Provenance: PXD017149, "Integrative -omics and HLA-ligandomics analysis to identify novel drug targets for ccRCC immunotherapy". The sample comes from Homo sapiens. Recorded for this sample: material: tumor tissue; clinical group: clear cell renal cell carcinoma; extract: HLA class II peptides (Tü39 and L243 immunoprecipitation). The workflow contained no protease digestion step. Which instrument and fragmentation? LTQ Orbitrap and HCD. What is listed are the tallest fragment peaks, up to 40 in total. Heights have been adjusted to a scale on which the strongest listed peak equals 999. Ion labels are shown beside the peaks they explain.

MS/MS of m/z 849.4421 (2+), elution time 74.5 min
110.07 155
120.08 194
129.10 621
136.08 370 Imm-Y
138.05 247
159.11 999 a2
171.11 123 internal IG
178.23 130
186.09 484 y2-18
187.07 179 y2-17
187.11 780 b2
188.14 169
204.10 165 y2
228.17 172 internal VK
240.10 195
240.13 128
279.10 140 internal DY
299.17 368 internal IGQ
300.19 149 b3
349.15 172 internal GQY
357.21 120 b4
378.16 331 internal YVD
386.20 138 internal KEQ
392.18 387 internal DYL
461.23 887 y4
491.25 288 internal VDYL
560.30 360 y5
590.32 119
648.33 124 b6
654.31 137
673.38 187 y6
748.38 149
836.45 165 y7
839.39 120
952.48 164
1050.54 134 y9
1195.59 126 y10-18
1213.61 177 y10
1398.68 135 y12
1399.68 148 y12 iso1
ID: SVIGQYVDYLVKEQG
Confidence: 0.99
PTMs: none | Formula: C77H120N18O25 | Monoisotopic mass: 1696.8672 Da | Matched intensity: 76% | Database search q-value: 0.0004 | Protein match: N-acetylneuraminate lyase (NPL, Q9BXD5) | Residues: 28-42 | Species: Homo sapiens | Measured neutral mass: 1696.870 Da